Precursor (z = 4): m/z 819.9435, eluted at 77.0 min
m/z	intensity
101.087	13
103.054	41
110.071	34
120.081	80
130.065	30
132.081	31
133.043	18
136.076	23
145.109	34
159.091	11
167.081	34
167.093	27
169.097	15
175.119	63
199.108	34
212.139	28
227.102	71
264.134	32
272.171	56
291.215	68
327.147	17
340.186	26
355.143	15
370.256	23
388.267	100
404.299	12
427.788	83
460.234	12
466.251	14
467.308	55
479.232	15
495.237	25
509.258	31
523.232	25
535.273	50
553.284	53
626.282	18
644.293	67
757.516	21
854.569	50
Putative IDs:
1) (+144.10)-THTC(+57.02)PPC(+57.02)PAPELLGGPSVFLFPPK(+144.10)PK(+144.10), tentative, 60%
Precursor neutral mass: 3275.745 Da
Annotated peaks: immonium H 110.071; immonium F 120.081; immonium C(cam) 133.043; tag ion 145.109; y1 291.215; internal PEL 340.186; internal C(+57.02)PP 355.143; y2-H2O 370.256; y2 388.267; y5 2+ 427.788; b3-H2O 466.251; internal PPK(+144.10) 467.308; internal PPC(+57.02)PA 523.232; b4-H2O 626.282; b4 644.293; y4 757.516; y5 854.569

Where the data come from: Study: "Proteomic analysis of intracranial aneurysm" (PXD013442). The sample was taken from Homo sapiens. The enzyme used for digestion was trypsin. Tandem mass spectra were obtained on LTQ Orbitrap by means of HCD fragmentation.